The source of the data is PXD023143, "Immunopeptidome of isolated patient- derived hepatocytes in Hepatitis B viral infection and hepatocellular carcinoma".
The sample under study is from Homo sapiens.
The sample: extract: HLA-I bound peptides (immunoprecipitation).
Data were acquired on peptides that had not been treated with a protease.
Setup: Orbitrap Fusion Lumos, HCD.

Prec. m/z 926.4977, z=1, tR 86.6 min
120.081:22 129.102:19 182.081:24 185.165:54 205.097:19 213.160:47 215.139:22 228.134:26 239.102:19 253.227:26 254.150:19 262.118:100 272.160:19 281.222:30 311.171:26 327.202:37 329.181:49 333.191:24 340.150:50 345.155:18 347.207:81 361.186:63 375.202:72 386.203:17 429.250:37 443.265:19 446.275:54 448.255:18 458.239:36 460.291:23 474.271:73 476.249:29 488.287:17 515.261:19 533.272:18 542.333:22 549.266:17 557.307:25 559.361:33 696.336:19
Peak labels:
mz,ion
340.150,y3 +YSA
213.160,b2 +VL
327.202,b3 +N
474.271,b4 +F
696.336,y6-H2O
185.165,a2
446.275,a4
375.202,internal LNF
488.287,internal LNFI
120.081,imm. F
Candidate: VLNFIYSA (0.55); alternatively VIFGGLTGY (0.35)
Neutral mass: 925.490 Da